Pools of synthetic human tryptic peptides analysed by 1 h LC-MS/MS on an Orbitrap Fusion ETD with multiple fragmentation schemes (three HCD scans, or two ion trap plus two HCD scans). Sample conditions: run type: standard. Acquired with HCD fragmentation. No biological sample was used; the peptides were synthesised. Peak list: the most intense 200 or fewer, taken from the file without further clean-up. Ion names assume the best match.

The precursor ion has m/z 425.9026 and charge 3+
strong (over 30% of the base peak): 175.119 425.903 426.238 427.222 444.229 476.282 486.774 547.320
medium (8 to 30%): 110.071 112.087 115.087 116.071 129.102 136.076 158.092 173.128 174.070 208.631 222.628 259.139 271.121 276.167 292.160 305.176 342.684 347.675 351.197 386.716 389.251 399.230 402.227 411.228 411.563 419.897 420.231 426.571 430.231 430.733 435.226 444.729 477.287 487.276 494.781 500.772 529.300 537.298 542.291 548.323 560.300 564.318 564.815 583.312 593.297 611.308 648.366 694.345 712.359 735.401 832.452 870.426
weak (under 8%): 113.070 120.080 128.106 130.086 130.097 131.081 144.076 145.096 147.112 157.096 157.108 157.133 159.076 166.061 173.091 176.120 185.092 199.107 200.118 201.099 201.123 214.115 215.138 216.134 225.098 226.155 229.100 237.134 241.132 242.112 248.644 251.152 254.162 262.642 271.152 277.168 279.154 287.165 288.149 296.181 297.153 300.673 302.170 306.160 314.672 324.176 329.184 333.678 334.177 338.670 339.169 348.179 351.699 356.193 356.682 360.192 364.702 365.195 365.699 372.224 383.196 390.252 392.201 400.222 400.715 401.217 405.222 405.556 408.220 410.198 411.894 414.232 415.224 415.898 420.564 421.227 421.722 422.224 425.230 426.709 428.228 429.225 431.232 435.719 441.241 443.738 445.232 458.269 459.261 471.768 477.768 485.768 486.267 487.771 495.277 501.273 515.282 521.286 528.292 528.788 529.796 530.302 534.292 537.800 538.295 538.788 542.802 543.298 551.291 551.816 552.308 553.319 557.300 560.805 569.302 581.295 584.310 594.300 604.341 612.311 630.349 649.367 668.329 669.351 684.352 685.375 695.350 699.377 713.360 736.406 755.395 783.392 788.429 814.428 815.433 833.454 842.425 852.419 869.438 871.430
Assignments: {"175.119": "y1+ +R", "276.167": "y2+ +T", "389.251": "y3+ +L", "476.282": "y4+ +S", "547.320": "y5+ +A", "648.366": "y6+ +T", "735.401": "y7+ +S", "832.452": "y8+ +P", "494.781": "y9++ +R", "288.149": "b2+ +MR", "222.628": "b3++ +R", "271.152": "b4++ +P", "314.672": "b5++ +S", "365.195": "b6++ +T", "400.715": "b7++ +A", "444.229": "b8++ +S", "500.772": "b9++ +L", "551.291": "b10++ +T", "157.108": "y1-H2O+", "158.092": "y1-NH3+", "259.139": "y2-NH3+", "372.224": "y3-NH3+", "458.269": "y4-H2O+", "459.261": "y4-NH3+", "815.433": "y8-NH3+", "408.220": "y8-NH3++", "486.267": "y9-NH3++", "564.318": "y10-NH3++", "271.121": "b2-NH3+", "214.115": "b3-NH3++", "262.642": "b4-NH3++", "611.308": "b5-NH3+", "306.160": "b5-NH3++", "712.359": "b6-NH3+", "356.193": "b6-H2O++", "356.682": "b6-NH3++", "783.392": "b7-NH3+", "392.201": "b7-NH3++", "869.438": "b8-H2O+", "870.426": "b8-NH3+", "435.226": "b8-H2O++", "435.719": "b8-NH3++", "542.291": "b10-H2O++", "419.897": "p-H2O+++", "420.231": "p-NH3+++", "425.903": "p+++", "131.081": "internal-AS-CO", "145.096": "internal-TA-CO", "157.096": "internal-PS-CO", "159.076": "internal-AS", "173.091": "internal-TA", "173.128": "internal-SL-CO", "185.092": "internal-PS", "201.123": "internal-SL", "215.138": "internal-LT", "254.162": "internal-RP", "302.170": "internal-SLT", "112.087": "imm. R-NH3", "176.120": "y1+ 13C", "277.168": "y2+ 13C", "365.699": "b6++ 13C", "390.252": "y3+ 13C", "401.217": "b7++ 13C", "420.564": "p-NH3+++ 13C", "426.238": "p+++ 13C", "426.571": "p+++ 13C2", "444.729": "b8++ 13C", "445.232": "b8++ 13C2", "477.287": "y4+ 13C", "501.273": "b9++ 13C", "548.323": "y5+ 13C", "564.815": "y10-NH3++ 13C", "612.311": "b5-NH3+ 13C", "649.367": "y6+ 13C", "713.360": "b6-NH3+ 13C", "736.406": "y7+ 13C", "833.454": "y8+ 13C", "871.430": "b8-NH3+ 13C"}
Matches:
1) MRRPSTASLTR, 99%
Modified residues: none
Calculated monoisotopic mass: 1274.6877 Da
Matched intensity: 55%
Bonds covered: 9 of 10
Measured neutral mass: 1274.686 Da
Residues whose order the peaks leave open: M1-R2